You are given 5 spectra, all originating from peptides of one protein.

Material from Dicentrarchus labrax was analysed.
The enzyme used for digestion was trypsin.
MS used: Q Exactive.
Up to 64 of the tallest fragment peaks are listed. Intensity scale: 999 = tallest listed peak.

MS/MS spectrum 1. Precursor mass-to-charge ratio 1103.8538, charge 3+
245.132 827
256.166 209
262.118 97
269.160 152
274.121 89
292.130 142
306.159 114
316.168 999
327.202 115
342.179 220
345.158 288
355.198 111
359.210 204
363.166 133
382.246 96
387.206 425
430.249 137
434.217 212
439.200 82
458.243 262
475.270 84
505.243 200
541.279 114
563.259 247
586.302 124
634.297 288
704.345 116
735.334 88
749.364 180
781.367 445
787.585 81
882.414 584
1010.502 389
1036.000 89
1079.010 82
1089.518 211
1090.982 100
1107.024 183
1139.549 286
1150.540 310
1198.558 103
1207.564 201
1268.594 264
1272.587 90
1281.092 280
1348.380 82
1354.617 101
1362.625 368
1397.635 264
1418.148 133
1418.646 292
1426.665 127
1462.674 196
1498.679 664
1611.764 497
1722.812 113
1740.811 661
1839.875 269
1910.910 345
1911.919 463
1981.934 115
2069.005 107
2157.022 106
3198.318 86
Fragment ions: y2 306.159; y3 434.217; y4 563.259; y5 634.297; y6 781.367; y7 882.414; y8 1010.502; y9 1139.549; y10 1268.594; y11 1397.635; y12 1498.679; y13 1611.764; y14 1740.811; y15 1839.875; y16 1910.910; y17 1981.934; y20²⁺ 1107.024; y21²⁺ 1150.540; y22²⁺ 1207.564; y23²⁺ 1281.092; y24²⁺ 1362.625; y25²⁺ 1426.665; b2 245.132; b3 316.168; b4 387.206; b5 458.243; b6 586.302; b7 749.364; y14-H2O 1722.812; y22-H2O²⁺ 1198.558; y23-NH3²⁺ 1272.587; y25-NH3²⁺ 1418.148; a4 359.210; a5 430.249; IAA internal 256.166; FN internal 262.118; QY internal 292.130; IAAA internal 327.202; AAAQ internal 342.179; AQY internal 363.166; QYF internal 439.200; y25-NH3²⁺ M+1 1418.646; y16 M+1 1911.919
Plausible peptides:
1) MIAAAQYFNSGSSAAVELTEEEKTFAEQMR, 99%

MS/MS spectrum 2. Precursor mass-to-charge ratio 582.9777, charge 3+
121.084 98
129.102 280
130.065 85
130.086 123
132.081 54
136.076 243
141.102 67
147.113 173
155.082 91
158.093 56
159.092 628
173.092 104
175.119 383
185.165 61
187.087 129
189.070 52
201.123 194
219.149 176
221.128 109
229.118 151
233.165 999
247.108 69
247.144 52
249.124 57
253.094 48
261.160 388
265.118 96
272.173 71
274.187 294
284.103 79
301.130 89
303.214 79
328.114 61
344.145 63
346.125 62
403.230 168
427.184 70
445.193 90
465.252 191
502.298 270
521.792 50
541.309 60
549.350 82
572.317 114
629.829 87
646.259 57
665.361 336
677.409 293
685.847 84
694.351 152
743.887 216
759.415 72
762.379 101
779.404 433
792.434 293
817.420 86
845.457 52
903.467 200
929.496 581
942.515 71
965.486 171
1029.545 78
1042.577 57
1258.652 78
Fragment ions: y1 175.119; y2 303.214; y4 549.350; y5 677.409; y6 792.434; y7 929.496; y7²⁺ 465.252; y8 1042.577; y8²⁺ 521.792; y9²⁺ 572.317; y10 1258.652; y10²⁺ 629.829; y11²⁺ 694.351; y12²⁺ 743.887; y13²⁺ 817.420; b2 261.160; y1-NH3 158.093; a2 233.165; VE-CO internal 201.123; FV-CO internal 219.149; VE internal 229.118; FV internal 247.144; HD internal 253.094; EDT-H2O internal 328.114; VED internal 344.145; EDT internal 346.125; VEDT internal 445.193
Plausible peptides:
1) LFVEDTIHDQFVKR, 99%

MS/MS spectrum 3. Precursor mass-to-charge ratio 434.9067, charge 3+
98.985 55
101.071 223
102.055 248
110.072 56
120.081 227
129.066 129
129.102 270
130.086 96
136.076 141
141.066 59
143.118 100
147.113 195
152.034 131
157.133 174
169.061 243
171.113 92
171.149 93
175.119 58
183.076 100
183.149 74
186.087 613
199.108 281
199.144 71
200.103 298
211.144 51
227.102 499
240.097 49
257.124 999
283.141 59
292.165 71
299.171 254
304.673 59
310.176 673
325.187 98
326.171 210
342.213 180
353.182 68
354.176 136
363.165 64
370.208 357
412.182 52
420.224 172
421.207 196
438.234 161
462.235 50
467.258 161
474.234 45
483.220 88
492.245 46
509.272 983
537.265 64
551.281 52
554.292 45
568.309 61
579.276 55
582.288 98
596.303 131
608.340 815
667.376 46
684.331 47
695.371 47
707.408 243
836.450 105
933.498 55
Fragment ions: y1 147.113; y2 310.176; y3 438.234; y4 509.272; y5 608.340; y5²⁺ 304.673; y6 707.408; y7 836.450; y8 933.498; b2 186.087; b3 257.124; b4 370.208; b5 467.258; b6 596.303; b7 695.371; y1-H2O 129.102; y1-NH3 130.086; y2-H2O 292.165; y3-H2O 420.224; y3-NH3 421.207; y4-NH3 492.245; b2-NH3 169.061; b3-NH3 240.097; b4-NH3 353.182; b6-NH3 579.276; a4 342.213; a6 568.309; a7 667.376; VA-CO internal 143.118; VA internal 171.113; VV-CO internal 171.149; IP-CO internal 183.149; PE-CO internal 199.108; VV internal 199.144; QA internal 200.103; IP internal 211.144; PE internal 227.102; VAQ internal 299.171; PEV internal 326.171; AQY internal 363.165; VAQY internal 462.235; imm. Q 101.071; imm. E 102.055; imm. Y 136.076
Plausible peptides:
1) GQAIPEVVAQYK, 99%

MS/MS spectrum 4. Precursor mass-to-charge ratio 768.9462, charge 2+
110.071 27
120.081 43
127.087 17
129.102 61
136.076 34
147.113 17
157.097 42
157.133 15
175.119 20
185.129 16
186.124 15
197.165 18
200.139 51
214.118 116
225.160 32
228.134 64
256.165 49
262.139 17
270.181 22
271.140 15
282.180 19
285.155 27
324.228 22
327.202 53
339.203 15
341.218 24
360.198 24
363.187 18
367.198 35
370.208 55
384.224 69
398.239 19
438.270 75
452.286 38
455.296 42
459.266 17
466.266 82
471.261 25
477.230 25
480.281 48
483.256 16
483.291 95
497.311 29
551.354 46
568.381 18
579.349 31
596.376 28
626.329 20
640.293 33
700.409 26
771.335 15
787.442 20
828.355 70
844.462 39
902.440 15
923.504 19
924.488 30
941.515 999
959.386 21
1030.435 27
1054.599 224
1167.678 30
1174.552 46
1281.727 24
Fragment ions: y1 175.119; y3 360.198; y4 459.266; y7 700.409; y8 787.442; y9 844.462; y10 941.515; y10²⁺ 471.261; y11 1054.599; y12 1167.678; y13 1281.727; b2 157.097; b3 256.165; b4 370.208; b5 483.291; b6 596.376; y10-H2O 923.504; y10-NH3 924.488; b5-NH3 466.266; b6-NH3 579.349; a2 129.102; a5 455.296; a6 568.381; AL-CO internal 157.133; AL internal 185.129; VN-CO internal 186.124; NI-CO internal 200.139; VN internal 214.118; NI internal 228.134; LVG internal 270.181; VGQ internal 285.155; ILP internal 324.228; VNI internal 327.202; NIL internal 341.218; LVGQ internal 398.239; NILP internal 438.270; PGSGAL internal 483.256
Plausible peptides:
1) GVVNILPGSGALVGQR, 99%

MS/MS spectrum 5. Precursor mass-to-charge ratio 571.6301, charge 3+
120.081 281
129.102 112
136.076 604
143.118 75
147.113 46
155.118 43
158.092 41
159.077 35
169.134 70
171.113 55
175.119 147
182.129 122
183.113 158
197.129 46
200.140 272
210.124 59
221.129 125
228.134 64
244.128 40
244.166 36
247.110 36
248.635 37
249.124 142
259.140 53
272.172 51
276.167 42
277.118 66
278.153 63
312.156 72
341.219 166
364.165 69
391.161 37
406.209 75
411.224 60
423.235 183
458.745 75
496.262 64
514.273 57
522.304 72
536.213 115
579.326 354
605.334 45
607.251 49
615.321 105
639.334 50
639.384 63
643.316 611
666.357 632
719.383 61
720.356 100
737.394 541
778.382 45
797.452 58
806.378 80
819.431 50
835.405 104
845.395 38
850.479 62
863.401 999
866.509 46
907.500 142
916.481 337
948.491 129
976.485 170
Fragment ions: y1 175.119; y2 276.167; y3 423.235; y4 522.304; y5 579.326; y6 666.357; y7 737.394; y8 850.479; y9 907.500; b5 514.273; b6 643.316; b7 806.378; b8 863.401; b9 976.485; y1-NH3 158.092; y2-NH3 259.140; y3-NH3 406.209; y7-H2O 719.383; b5-H2O 496.262; b5-H2O²⁺ 248.635; b5-NH3²⁺ 249.124; b8-H2O 845.395; a6 615.321; a7 778.382; a8 835.405; a9 948.491; GL-CO internal 143.118; AS internal 159.077; GL internal 171.113; SGV internal 244.128; imm. F 120.081; imm. Y 136.076
Plausible peptides:
1) RANATEYGLASGVFTR, 99%

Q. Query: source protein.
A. formyltetrahydrofolate dehydrogenase (aldh1l1, A0A8C4HCS5).

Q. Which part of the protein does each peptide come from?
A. GQAIPEVVAQYK (106-117), MIAAAQYFNSGSSAAVELTEEEKTFAEQMR (341-370), GVVNILPGSGALVGQR (660-675), LFVEDTIHDQFVKR (752-765), RANATEYGLASGVFTR (865-880).

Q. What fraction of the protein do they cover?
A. Coverage 9% (88/936 residues).